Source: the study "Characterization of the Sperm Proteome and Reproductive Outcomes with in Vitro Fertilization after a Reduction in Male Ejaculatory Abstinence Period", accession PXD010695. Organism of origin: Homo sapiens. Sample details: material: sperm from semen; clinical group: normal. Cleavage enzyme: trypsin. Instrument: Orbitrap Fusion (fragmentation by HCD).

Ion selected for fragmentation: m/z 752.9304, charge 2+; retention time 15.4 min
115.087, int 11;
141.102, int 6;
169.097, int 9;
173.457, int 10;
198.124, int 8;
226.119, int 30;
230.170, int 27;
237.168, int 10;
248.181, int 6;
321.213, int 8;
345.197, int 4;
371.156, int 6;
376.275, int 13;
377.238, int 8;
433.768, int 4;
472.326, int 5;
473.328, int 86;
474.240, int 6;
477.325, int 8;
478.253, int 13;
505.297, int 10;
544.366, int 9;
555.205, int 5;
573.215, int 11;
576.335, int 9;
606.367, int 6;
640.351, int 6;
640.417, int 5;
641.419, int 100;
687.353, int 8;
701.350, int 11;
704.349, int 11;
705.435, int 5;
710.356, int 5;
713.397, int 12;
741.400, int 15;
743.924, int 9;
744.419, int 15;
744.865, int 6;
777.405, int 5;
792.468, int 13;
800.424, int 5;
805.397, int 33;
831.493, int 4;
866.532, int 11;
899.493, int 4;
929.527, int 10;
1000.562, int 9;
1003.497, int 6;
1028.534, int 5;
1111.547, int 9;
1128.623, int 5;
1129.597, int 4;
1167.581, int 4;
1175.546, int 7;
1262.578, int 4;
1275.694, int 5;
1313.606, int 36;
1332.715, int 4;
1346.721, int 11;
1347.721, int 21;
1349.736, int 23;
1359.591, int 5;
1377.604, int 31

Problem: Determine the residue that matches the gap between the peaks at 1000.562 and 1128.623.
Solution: The gap amounts to 128.061; the matching residue is glutamine (Q) at residue mass 128.059.

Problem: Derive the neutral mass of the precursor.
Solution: By the relation M = (m/z − 1.00728) × 2, M is 1503.846 Da.

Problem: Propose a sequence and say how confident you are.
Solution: [+229.1629]-FQAHSVETK[+229.1629]
Assignment confidence: near certain

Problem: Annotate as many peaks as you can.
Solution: y1 376.275, y2 477.325, y3 606.367, y4 705.435, y5 792.468, y6 929.527, y7 1000.562, y8 1128.623, b1 377.238, b2 505.297, b3 576.335, b4 713.397, b5 800.424, b6 899.493, b7 1028.534, b8 1129.597, p-H2O++ 743.924, p-NH3++ 744.419, whole tag 230.170

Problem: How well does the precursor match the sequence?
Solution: +0.7 ppm, based on a calculated m/z of 752.9298.